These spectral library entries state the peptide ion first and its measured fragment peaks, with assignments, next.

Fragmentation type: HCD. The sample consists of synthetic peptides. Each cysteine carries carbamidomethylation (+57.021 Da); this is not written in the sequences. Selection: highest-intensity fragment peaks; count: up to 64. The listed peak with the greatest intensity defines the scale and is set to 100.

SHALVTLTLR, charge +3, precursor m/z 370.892
132.10[3.9]
158.09[1.6] y1-NH3
175.12[15.6] y1
185.13[1.4] AL internal
186.12[1.4] y3-H2O^2
187.14[13.8] TL-CO internal
191.12[1.8]
195.13[4.3] y3^2
197.10[1.5] a2
201.12[3.4] VT internal
208.07[2.3]
215.14[7.4] TL internal
225.10[18.7] b2
233.15[2.9]
240.13[1.3]
240.65[6.0]
242.67[1.6] y4-H2O^2
251.67[3.1] y4^2
258.14[3.9]
264.68[2.0]
271.18[3.7] y2-NH3
278.12[1.5] b3-H2O
282.17[5.2]
284.20[1.9] ALV internal
288.20[16.4] y2
291.17[2.7]
293.19[6.4] y5-H2O^2
296.13[36.3] b3
296.17[2.0] b6-H2O^2
302.19[2.1] y5^2
305.17[5.8] b6^2
311.09[1.7]
322.19[1.4] HAL internal
335.88[1.3]
338.71[9.9]
345.22[3.7]
350.18[4.6]
353.22[1.8]
358.89[3.8]
361.71[1.6] b7^2
364.89[6.8] precursor-H2O^3
381.22[6.7] a4
389.25[100.0] y3
395.20[1.9]
399.23[2.2]
409.22[53.1] b4
421.26[1.4] HALV internal
480.29[6.4] a5
484.32[8.4] y4-H2O
490.28[2.9] b5-H2O
492.26[3.8]
502.33[42.7] y4
508.29[34.9] b5
510.26[3.3]
559.35[1.7]
565.31[2.6]
573.31[1.6]
581.34[2.2] a6
585.37[8.6] y5-H2O
591.32[26.2] b6-H2O
603.38[23.1] y5
609.34[16.8] b6
684.44[1.4] y6-H2O
704.41[1.9] b7-H2O
P(correct): 0.99